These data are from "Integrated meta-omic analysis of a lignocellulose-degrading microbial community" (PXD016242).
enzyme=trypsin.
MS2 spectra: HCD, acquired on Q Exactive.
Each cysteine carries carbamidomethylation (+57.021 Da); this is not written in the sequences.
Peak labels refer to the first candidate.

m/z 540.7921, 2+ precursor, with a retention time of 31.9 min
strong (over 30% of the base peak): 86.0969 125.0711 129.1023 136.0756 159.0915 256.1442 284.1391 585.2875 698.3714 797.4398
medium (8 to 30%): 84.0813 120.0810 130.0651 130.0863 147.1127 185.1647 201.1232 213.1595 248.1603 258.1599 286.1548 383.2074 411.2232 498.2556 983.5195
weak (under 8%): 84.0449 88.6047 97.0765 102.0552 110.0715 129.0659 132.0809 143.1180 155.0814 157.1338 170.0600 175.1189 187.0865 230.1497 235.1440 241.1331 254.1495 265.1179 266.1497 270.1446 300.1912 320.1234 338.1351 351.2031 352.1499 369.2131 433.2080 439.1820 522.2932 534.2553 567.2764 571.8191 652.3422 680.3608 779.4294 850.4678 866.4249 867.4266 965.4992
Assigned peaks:
| m/z | ion |
|---|---|
| 284.14 | b2 |
| 256.14 | a2 |
| 86.10 | Imm-L/I |
| 797.44 | y7 |
| 698.37 | y6 |
| 585.29 | y5 |
| 136.08 | Imm-Y |
| 159.09 | Imm-W |
| 129.10 | y1-H2O |
| 185.16 | internal VI-CO |
| 147.11 | y1 |
| 248.16 | y2 |
| 983.52 | y8 |
| 84.08 | Imm-K-NH3 |
| 383.21 | b3 |
| 130.09 | y1-NH3 |
| 201.12 | internal IS |
| 498.26 | y4 |
| 213.16 | internal VI |
| 258.16 | internal WV-CO |
| 411.22 | y3 |
| 286.15 | internal WV |
| 230.15 | y2-H2O |
| 567.28 | y5-H2O |
| 320.12 | internal SSY-H2O |
| 439.18 | internal SSYT |
| 779.43 | y7-H2O |
| 965.50 | y8-H2O |
| 265.12 | internal YT |
| 300.19 | internal VIS |
| 338.14 | internal SSY |
| 680.36 | y6-H2O |
| 652.34 | b6-H2O |
| 352.15 | internal SYT |
Top candidate: PWVISSYTK (99%)
Matched intensity: 79%; From protein: Extracellular solute-binding protein family 1 (Cthe_1020, A3DE73); Measured neutral mass: 1079.570 Da; Peptide ends: one end was not made by the enzyme; Residues whose order the peaks leave open: none